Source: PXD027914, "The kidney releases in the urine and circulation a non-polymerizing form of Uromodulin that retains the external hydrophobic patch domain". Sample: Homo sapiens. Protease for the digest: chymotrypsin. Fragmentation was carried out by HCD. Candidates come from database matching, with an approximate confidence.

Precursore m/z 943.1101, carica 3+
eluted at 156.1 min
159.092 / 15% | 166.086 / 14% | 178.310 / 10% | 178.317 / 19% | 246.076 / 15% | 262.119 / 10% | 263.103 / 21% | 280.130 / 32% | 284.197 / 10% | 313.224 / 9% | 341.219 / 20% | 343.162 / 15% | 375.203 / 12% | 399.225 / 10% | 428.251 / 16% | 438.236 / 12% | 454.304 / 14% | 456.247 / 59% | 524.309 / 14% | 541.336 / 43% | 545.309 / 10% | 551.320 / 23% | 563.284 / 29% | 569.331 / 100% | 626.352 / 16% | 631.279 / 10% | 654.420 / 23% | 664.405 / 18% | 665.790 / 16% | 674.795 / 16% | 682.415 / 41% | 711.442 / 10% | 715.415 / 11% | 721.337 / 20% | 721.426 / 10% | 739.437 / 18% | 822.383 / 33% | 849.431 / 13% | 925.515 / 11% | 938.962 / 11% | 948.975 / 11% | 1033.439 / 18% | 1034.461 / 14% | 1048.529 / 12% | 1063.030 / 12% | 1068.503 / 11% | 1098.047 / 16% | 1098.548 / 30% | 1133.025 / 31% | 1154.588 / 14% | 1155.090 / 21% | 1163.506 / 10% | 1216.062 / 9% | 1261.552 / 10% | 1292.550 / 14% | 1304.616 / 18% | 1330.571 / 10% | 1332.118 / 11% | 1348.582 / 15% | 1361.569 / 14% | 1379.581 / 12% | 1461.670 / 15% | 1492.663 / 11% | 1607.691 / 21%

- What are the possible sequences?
  [-17.0265]-QLMVEHTPDEESIDWTKIEPSVNF [near certain]

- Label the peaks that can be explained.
  y1 +F at 166.086, y2 +N at 280.130, y5 +PSV at 563.284, b6 at 721.337, b7 +T at 822.383, b9 +PD at 1034.461, b10 +E at 1163.506, b11 +E at 1292.550, b12 +S at 1379.581, b13 +I at 1492.663, b14 +D at 1607.691, b18++ at 1068.503, b19++ +E at 1133.025, y2-H2O at 262.119, y2-NH3 at 263.103, b12-H2O at 1361.569, b21-H2O++ at 1216.062, imm. W at 159.092

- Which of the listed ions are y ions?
  y1, y2 and y5.

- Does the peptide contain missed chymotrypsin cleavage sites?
  The count is 2, after L2 and W15.